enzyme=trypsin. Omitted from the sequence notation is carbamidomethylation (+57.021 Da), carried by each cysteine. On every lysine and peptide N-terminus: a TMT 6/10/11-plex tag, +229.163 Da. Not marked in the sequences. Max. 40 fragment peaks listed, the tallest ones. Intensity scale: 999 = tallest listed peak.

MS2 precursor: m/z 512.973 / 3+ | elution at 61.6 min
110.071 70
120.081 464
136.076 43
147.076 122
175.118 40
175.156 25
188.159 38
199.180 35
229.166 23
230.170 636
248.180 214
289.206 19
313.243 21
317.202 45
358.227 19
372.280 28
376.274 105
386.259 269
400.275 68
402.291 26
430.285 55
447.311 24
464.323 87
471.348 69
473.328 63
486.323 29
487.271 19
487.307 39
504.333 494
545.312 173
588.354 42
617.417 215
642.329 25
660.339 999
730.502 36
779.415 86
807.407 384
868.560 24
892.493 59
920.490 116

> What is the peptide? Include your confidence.
SLDDFLIKQ, probability 0.99

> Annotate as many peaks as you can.
147.076  y1
504.333  y2
617.417  y3
730.502  y4
317.202  b1
430.285  b2
545.312  b3
660.339  b4
807.407  b5
920.490  b6
486.323  y2-H2O
487.307  y2-NH3
642.329  b4-H2O
289.206  a1
402.291  a2
779.415  a5
892.493  a6
471.348  internal IK
120.081  immonium F
230.170  cleaved tag

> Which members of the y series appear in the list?
y1, y2, y3 and y4.

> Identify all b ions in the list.
b1, b2, b3, b4, b5 and b6.

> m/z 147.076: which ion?
The ion y1 gives the peak at m/z 147.076; it corresponds to the last residue (Q), charge 1+.